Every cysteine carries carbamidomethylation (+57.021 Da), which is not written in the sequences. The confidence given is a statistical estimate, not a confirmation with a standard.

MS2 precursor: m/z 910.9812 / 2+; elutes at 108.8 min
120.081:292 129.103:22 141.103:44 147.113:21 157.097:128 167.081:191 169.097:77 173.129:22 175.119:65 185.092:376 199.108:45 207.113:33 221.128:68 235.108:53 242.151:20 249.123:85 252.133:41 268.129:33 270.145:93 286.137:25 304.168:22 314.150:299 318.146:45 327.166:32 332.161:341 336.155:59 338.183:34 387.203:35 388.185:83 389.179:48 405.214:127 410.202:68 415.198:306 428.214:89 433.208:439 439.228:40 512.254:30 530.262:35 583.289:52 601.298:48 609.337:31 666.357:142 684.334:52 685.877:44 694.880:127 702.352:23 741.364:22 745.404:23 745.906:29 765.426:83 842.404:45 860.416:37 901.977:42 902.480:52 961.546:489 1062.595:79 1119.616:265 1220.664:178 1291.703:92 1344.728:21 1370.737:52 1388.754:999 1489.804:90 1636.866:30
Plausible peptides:
* PSFTPATGTPVVGGLTYR, probability 0.99
Mods: none | Elemental formula: C83H129N21O25 | Mass error: +0.5 ppm | Cleavages seen: 14 of 17 | Protein: Arginase-1 (ARG1, P05089) | Residues: 238-255 | Protein's organism: Homo sapiens | Precursor neutral mass: 1819.948 Da | Order not fixed by the main ion series: P1-S2, P10-V11, G14-L15
Peak identities: 175.119 y(1), 338.183 y(2), 439.228 y(3), 609.337 y(5), 666.357 y(6), 765.426 y(7), 961.546 y(9), 1062.595 y(10), 1119.616 y(11), 1220.664 y(12), 1291.703 y(13), 1388.754 y(14), 694.880 y(14)++, 1489.804 y(15), 745.404 y(15)++, 1636.866 y(16), 185.092 b(2), 332.161 b(3), 433.208 b(4), 530.262 b(5), 601.298 b(6), 702.352 b(7), 860.416 b(9), 1370.737 y(14)-H2O, 685.877 y(14)-H2O++, 167.081 b(2)-H2O, 314.150 b(3)-H2O, 415.198 b(4)-H2O, 512.254 b(5)-H2O, 583.289 b(6)-H2O, 684.334 b(7)-H2O, 741.364 b(8)-H2O, 842.404 b(9)-H2O, 157.097 a(2), 304.168 a(3), 405.214 a(4), 901.977 precursor-H2O++, 141.103 internal-PA-CO, 169.097 internal-PA, 199.108 internal-TP, 207.113 internal-SF-CO, 221.128 internal-FT-CO, 235.108 internal-SF, 249.123 internal-FT, 252.133 internal-TPA-H2O, 270.145 internal-TPA, 318.146 internal-SFT-H2O, 327.166 internal-PATG, 336.155 internal-SFT, 428.214 internal-PATGT, 120.081 imm(F), 745.906 y(15)++ M+1, 902.480 precursor-H2O++ M+1

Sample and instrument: Sample organism: Homo sapiens. The protease here was trypsin. Measured on Q Exactive (HCD).